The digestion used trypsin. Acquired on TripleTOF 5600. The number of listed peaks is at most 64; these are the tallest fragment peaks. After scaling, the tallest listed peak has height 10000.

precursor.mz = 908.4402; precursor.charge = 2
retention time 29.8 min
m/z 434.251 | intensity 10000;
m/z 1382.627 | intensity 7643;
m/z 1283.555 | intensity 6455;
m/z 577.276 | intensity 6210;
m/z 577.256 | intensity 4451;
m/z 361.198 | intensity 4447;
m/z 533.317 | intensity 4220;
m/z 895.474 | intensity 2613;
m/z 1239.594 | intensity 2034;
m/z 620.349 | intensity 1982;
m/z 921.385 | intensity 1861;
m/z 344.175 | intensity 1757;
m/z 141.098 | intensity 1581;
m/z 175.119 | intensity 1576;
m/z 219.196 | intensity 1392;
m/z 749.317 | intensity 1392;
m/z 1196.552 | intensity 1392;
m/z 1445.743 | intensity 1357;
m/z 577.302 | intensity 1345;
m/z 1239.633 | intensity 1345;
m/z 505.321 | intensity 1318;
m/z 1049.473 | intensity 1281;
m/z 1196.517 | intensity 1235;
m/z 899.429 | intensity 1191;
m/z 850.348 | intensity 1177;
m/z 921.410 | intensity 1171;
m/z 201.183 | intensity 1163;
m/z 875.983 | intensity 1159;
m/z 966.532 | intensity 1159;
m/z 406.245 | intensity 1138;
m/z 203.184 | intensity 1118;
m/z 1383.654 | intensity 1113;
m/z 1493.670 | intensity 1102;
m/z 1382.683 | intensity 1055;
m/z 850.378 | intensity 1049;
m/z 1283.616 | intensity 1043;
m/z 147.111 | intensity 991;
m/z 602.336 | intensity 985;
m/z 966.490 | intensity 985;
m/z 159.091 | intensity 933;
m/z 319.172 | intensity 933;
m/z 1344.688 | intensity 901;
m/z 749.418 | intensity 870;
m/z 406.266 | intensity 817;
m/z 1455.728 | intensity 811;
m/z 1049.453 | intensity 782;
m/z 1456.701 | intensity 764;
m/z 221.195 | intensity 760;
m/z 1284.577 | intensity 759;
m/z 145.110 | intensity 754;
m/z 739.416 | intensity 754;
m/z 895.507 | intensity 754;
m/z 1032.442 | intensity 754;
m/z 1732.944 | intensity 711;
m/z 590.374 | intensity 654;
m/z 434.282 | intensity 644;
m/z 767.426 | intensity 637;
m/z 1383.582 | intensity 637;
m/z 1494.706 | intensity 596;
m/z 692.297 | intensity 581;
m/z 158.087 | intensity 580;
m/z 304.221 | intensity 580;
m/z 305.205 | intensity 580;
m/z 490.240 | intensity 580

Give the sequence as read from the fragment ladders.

Precursor: m/z 908.4402; charge: 2+; neutral mass: 1814.866 Da.

From a start of water plus a proton (19.018), the y ions read from the C-terminal end:
y1 175.119: +156.101 = R
y2 361.198: +186.079 = W
y3 490.240: +129.042 = E
y4 577.276: +87.036 = S
y5 692.297: +115.021 = D
y6 749.317: +57.020 = G
y7 850.378: +101.061 = T
y8 921.410: +71.032 = A
y9 1049.473: +128.063 = Q
y11 1283.555: +234.082 = a gap consistent with A + Y, or F + S, or M(+15.99) + S
y12 1382.627: +99.072 = V
Last y ion to MH+: 433.25 = E with the terminal +304.21

We read the b series from the N-terminus, starting from a proton (1.007):
b1 434.251: +433.244 = E with the terminal +304.21
b2 533.317: +99.066 = V
b3 620.349: +87.032 = S
b4 767.426: +147.077 = F
b5 895.474: +128.048 = Q

The assignment is [+304.2054]-EVSFQATGDSEWR, and calculation gives its mass as 1814.874 Da.

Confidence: 0.99
Peak identities:
- 175.12: y1
- 361.20: y2
- 490.24: y3
- 577.28: y4
- 692.30: y5
- 749.32: y6
- 850.38: y7
- 921.41: y8
- 1049.47: y9
- 1196.52: y10
- 1283.56: y11
- 1382.63: y12
- 434.25: b1
- 533.32: b2
- 620.35: b3
- 767.43: b4
- 895.47: b5
- 966.53: b6
- 1239.63: b9
- 344.18: y2-NH3
- 1032.44: y9-NH3
- 602.34: b3-H2O
- 749.42: b4-H2O
- 406.27: a1
- 505.32: a2
- 899.43: parent-H2O 2+
- 159.09: Imm-W